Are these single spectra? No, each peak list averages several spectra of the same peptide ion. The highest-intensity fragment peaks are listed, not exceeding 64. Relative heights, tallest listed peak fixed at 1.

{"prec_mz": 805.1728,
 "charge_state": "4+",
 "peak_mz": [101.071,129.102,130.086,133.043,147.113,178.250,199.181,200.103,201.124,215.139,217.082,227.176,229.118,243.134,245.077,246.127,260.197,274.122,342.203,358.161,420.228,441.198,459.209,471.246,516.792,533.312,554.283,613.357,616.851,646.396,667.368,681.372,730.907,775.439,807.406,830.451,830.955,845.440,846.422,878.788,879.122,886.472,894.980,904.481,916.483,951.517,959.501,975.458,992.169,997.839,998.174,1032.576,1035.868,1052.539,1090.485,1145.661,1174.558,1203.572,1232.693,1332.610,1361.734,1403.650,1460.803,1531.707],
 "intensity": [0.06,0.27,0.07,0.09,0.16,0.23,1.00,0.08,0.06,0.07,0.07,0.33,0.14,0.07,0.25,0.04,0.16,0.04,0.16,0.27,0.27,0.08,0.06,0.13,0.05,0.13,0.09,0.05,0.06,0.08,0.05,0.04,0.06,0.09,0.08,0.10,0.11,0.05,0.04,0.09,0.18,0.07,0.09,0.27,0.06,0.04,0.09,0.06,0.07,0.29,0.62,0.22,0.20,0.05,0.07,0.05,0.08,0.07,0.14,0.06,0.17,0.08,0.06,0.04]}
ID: ILDELTLC[+57.0215]RSDLEAQVESLKEELLC[+57.0215]LK
Assignment confidence: very high, 99%
Modified residues: carbamidomethylation on C8 and carbamidomethylation on C25
Formula: C138H237N35O48S2
Calculated mass: 3216.6622 Da
Species: Homo sapiens
Annotated peaks:
immonium Q	101.071
y1-H2O	129.102
y1-NH3	130.086
immonium C(cam)	133.043
y1	147.113
a2	199.181
internal-AQ	200.103
internal-SL	201.124
internal-LT	215.139
internal-ES	217.082
b2	227.176
internal-LD	229.118
internal-EL	243.134
internal-DE	245.077
internal-LC[+57.0215]-CO	246.127
y2	260.197
internal-LC[+57.0215]	274.122
b3	342.203
internal-LDE	358.161
y3	420.228
internal-DELT	459.209
b4	471.246
y8++	516.792
y4	533.312
y10++	616.851
y5	646.396
b6-H2O	667.368
y11++	681.372
y12++	730.907
y6	775.439
y20+++	807.406
y14++	830.451
y14++ M+1	830.955
y22+++	878.788
y22+++ M+1	879.122
y7-H2O	886.472
y15++	894.980
y7	904.481
y23+++	916.483
y16++	951.517
y24+++	959.501
y25+++	997.839
y25+++ M+1	998.174
y8	1032.576
y18++	1052.539
y9	1145.661
y10	1232.693
y11	1361.734
y12	1460.803

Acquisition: Sample from Homo sapiens. Tandem mass spectra were obtained by HCD.